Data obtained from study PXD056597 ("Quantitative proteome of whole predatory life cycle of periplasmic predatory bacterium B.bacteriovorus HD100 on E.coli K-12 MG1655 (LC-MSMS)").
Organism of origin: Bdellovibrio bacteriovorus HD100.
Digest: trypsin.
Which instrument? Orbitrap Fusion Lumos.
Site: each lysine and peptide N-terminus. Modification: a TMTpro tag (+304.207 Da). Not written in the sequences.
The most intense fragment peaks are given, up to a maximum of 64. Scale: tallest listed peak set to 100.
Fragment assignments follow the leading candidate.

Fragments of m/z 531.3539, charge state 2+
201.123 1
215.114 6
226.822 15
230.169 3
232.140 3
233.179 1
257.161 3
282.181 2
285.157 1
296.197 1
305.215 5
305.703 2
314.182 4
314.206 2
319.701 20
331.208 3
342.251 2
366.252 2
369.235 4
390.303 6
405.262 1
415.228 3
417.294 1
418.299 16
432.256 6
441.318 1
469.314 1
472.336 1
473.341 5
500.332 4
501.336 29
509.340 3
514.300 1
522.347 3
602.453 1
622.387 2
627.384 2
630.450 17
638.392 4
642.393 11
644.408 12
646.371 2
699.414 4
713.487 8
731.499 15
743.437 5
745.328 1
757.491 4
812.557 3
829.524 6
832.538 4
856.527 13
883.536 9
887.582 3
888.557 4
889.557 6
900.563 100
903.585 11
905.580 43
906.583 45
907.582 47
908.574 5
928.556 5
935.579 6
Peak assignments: 215.11 y2-NH3+, 232.14 y2+, 257.16 y5-H2O++, 296.20 internal-LVT-H2O, 305.22 whole tag, 314.18 y3-NH3+, 314.21 internal-LVT, 331.21 y3+, 390.30 a1+, 415.23 y4-NH3+, 418.30 b1+, 432.26 y4+, 514.30 y5-NH3+, 522.35 parent-H2O++, 602.45 a3+, 627.38 y6-NH3+, 630.45 b3+, 644.41 y6+, 713.49 b4-H2O+, 731.50 b4+, 812.56 b5-H2O+, 887.58 b6+
First choice: ILVTVGR (98%)
PTMs: only the fixed ones | Calculated mass: 1060.6929 Da | Mass error: +0.3 ppm | Cleavages seen: 5 of 6 | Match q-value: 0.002 | Protein: Dihydrolipoyl dehydrogenase (pdhD, Q6MPR7) | Neutral mass: 1060.693 Da | Residues the ladder does not order: L2-V3